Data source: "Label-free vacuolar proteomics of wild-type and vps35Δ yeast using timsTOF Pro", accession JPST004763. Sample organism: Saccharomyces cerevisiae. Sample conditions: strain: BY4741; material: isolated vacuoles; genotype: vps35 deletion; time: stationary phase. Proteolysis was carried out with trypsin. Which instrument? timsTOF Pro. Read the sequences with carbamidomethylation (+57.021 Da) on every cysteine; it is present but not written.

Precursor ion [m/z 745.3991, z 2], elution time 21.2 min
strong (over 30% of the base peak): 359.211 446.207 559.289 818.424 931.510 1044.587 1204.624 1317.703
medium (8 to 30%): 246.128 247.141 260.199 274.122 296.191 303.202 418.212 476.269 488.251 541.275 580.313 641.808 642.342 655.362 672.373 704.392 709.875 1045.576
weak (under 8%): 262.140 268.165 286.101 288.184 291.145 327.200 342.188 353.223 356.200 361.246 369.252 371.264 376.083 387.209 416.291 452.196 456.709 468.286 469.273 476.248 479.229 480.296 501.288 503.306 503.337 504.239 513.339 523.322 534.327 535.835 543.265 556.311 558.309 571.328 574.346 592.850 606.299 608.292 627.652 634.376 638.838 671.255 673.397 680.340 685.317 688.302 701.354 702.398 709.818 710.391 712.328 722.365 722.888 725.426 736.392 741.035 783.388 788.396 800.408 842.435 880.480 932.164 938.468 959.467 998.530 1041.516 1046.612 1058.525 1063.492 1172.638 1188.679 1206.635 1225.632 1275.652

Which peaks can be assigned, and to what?
y2 260.20, y3 361.25, y4 476.27, y7 818.42, y8 931.51, y9 1044.59, y10 1204.62, y11 1317.70, y12^2+ 709.88, b4 446.21, b5 559.29, b6 672.37, y7-H2O 800.41, y12-NH3^2+ 701.35, b3-H2O 268.17, b5-H2O 541.28, a4 418.21, parent-H2O^2+ 736.39, internal-IC-CO 246.13, internal-IC 274.12, internal-TICL 488.25

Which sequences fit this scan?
{"ATICLIDNLDTLK": "almost certain, 99%"}

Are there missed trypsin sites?
No.